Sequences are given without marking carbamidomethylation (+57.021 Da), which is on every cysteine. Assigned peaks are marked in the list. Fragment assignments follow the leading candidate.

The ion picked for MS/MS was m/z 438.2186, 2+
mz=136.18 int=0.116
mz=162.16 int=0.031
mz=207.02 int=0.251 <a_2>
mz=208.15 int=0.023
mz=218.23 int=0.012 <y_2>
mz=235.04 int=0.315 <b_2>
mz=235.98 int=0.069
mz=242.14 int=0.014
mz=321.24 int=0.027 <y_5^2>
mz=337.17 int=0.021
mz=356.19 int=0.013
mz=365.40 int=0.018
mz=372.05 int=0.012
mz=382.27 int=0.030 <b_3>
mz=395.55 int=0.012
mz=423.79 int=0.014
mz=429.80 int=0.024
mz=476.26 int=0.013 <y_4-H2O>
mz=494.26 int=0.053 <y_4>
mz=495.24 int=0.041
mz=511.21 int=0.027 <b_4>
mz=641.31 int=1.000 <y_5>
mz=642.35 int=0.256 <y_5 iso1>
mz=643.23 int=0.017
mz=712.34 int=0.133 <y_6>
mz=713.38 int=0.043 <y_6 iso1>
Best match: YAFEFAK (99%)
Share of listed intensity explained: 84% | Bonds covered: 5 of 6 | Measured neutral mass: 874.423 Da | Order not fixed by the main ion series: A6-K7

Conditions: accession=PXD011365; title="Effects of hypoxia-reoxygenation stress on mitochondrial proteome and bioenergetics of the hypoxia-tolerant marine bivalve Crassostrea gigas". The analysed material came from Magallana gigas. Sample conditions: material: gill mitochondria; extract: phosphoprotein-enriched mitochondrial proteins. Peptides were produced with trypsin as the protease. Fragment m/z values are accurate only to about 0.5.